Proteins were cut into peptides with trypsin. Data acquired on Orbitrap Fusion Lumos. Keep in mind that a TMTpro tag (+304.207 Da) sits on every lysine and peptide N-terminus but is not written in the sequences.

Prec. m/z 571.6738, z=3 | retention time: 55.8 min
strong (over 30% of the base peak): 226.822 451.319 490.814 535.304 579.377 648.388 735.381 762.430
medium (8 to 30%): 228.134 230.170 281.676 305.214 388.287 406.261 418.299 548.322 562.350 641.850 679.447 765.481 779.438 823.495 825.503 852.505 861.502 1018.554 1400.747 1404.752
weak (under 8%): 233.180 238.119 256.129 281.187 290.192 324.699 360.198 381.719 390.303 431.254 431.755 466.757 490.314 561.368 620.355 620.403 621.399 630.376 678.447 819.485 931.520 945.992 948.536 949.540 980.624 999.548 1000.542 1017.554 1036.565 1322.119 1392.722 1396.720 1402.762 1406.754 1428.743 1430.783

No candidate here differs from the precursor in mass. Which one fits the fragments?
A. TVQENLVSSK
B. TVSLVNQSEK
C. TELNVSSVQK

C

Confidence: firm, 99%
Assignments: b4 762.430, y1 451.319, b2 535.304, y2 579.377, b3 648.388, y2-NH3 562.350, intact tag 305.214, b1 406.261, y2-NH3 2+ 281.676, LN internal 228.134, y5 852.505, y4 765.481, b5 861.502, b7-H2O 1017.554, y3 678.447, y2-H2O 561.368, y2 2+ 290.192, b3-H2O 630.376, b6 isotope 949.540, b6 948.536